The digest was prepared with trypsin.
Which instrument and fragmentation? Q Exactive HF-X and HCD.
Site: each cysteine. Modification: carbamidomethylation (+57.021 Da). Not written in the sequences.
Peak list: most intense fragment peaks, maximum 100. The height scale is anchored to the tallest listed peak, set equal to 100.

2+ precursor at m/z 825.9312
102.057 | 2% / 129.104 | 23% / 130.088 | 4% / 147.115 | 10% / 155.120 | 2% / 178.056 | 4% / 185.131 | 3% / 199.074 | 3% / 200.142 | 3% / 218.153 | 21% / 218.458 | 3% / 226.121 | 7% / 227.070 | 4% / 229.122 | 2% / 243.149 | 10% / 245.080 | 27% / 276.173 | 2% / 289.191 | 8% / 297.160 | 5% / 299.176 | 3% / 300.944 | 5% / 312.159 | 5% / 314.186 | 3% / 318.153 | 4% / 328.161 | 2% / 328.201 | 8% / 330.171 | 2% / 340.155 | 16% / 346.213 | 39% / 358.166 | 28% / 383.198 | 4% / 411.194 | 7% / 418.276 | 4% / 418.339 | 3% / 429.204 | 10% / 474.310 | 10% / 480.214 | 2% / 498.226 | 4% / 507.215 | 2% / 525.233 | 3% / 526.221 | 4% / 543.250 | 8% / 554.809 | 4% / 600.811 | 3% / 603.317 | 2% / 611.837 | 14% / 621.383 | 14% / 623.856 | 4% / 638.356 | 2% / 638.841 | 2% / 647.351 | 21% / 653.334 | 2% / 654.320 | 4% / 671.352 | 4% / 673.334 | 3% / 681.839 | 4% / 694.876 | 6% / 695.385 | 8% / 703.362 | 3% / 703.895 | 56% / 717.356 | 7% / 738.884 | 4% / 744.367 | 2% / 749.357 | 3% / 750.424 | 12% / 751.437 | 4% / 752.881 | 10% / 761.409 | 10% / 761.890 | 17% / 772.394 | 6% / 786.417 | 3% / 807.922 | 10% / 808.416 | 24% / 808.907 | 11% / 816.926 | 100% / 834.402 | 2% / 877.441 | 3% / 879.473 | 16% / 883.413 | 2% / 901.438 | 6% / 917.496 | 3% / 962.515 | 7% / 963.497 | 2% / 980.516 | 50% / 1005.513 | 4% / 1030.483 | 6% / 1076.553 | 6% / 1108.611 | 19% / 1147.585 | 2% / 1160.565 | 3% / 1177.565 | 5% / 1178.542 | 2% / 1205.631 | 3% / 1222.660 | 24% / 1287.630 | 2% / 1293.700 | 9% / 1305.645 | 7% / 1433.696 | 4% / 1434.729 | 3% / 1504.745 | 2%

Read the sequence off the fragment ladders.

Neutral mass 1649.848 Da (precursor m/z 825.9312, 2+).

y series read C-terminus first; origin at water plus a proton (19.018):
y1 147.115: +128.097 = K
y2 218.153: +71.038 = A
y3 289.191: +71.038 = A
y4 346.213: +57.022 = G
y5 474.310: +128.097 = K
y6 621.383: +147.073 = F
y7 750.424: +129.041 = E
y8 879.473: +129.049 = E
y9 980.516: +101.043 = T
y10 1108.611: +128.095 = K
y11 1222.660: +114.049 = N
y12 1293.700: +71.040 = A
Subtracting the last y ion from MH+: 357.16 = an open gap

b ions read from the N-terminal end; the starting point is a proton (1.007):
b2 245.080: +244.073 = a gap that may be D + E, or M(+15.99) + P (this step gives no order)
b3 358.166: +113.086 = L/I
b4 429.204: +71.038 = A
b5 543.250: +114.046 = N
b6 671.352: +128.102 = K
b7 772.394: +101.042 = T
b8 901.438: +129.044 = E
b9 1030.483: +129.045 = E
b11 1305.645: +275.162 = a gap that may be F + K (this step gives no order)
b ion 1504.745: +199.100 = a gap that may be A + Q (this step gives no order)
Delta mass, final b ion to full peptide (MH+ minus water): 128.10 = K

The steps fix (244.073 Da)LANKTEEFKGAAK, where a mass stands for residues that they leave open. Leu and Ile weigh the same, so both are written L.

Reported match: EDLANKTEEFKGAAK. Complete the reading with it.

244.073: ED, 244.070 by calculation
Total: 1649.826 Da calculated, 1649.848 Da from the precursor.

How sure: very strong
Peak labels:
| m/z | ion |
|---|---|
| 102.057 | a1 |
| 129.104 | y1-H2O |
| 130.088 | y1-NH3 |
| 147.115 | y1 |
| 185.131 | LA internal |
| 200.142 | y2-H2O |
| 218.153 | y2 |
| 227.070 | b2-H2O |
| 229.122 | DL internal |
| 243.149 | NK internal |
| 245.080 | b2 |
| 276.173 | FK internal |
| 289.191 | y3 |
| 299.176 | LAN internal |
| 314.186 | ANK internal |
| 328.201 | y4-H2O |
| 330.171 | a3 |
| 340.155 | b3-H2O |
| 346.213 | y4 |
| 358.166 | b3 |
| 411.194 | b4-H2O |
| 429.204 | b4 |
| 474.310 | y5 |
| 507.215 | TEEF internal |
| 525.233 | b5-H2O |
| 526.221 | b5-NH3 |
| 543.250 | b5 |
| 554.809 | y10++ |
| 603.317 | y11-NH3++ |
| 611.837 | y11++ |
| 621.383 | y6 |
| 638.841 | y12-NH3++ |
| 647.351 | y12++ |
| 653.334 | b6-H2O |
| 654.320 | b6-NH3 |
| 671.352 | b6 |
| 681.839 | b12++ |
| 695.385 | y13-NH3++ |
| 703.895 | y13++ |
| 717.356 | b13++ |
| 744.367 | b14-NH3++ |
| 750.424 | y7 |
| 752.881 | b14++ |
| 761.409 | y14++ |
| 772.394 | b7 |
| 816.926 | p-H2O++ |
| 879.473 | y8 |
| 901.438 | b8 |
| 962.515 | y9-H2O |
| 963.497 | y9-NH3 |
| 980.516 | y9 |
| 1030.483 | b9 |
| 1108.611 | y10 |
| 1205.631 | y11-NH3 |
| 1222.660 | y11 |
| 1287.630 | b11-H2O |
| 1293.700 | y12 |
| 1305.645 | b11 |
| 1504.745 | b14 |